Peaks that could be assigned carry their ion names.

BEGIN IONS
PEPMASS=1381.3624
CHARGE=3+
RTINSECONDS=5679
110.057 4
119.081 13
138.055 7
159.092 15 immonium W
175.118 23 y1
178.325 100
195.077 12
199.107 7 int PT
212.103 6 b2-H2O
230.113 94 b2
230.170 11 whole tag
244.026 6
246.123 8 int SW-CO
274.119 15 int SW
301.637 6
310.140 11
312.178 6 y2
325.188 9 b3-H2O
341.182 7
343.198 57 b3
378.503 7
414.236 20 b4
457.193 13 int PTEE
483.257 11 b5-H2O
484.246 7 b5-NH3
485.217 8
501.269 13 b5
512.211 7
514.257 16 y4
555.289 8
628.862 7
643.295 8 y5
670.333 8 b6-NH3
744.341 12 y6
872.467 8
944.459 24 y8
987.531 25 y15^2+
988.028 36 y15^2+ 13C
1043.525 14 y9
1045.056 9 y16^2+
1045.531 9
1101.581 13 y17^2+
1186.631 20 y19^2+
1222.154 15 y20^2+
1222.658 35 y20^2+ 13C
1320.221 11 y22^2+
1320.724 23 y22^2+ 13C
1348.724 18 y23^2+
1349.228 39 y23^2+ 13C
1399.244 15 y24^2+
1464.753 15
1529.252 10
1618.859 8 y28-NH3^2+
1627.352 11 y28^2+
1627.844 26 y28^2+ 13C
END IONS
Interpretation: TQLASWSDPTEETGPVAGILDTETLEK[+229.1629]VSITEAMHR
How sure: very strong, 99%
Also possible: none
Mods: a TMT 6/10/11-plex tag on K27 | Monoisotopic mass: 4141.0728 Da | Bond coverage: 20 of 35 | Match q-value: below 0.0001 | From protein: Plectin (PLEC, Q15149) | Location: 4402-4437 | Residues whose order the peaks leave open: T1-Q2, W6-D8, P9-E12, P15-V16, G18-I19, T22-K27, S29-I30, A33-M34

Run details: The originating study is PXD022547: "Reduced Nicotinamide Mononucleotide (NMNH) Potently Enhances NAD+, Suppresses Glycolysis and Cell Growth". Sample source (organism): Homo sapiens. Sample details: material: cultured cells. Cleaved with trypsin. Fragment spectra were generated by HCD and measured on Orbitrap Fusion Lumos.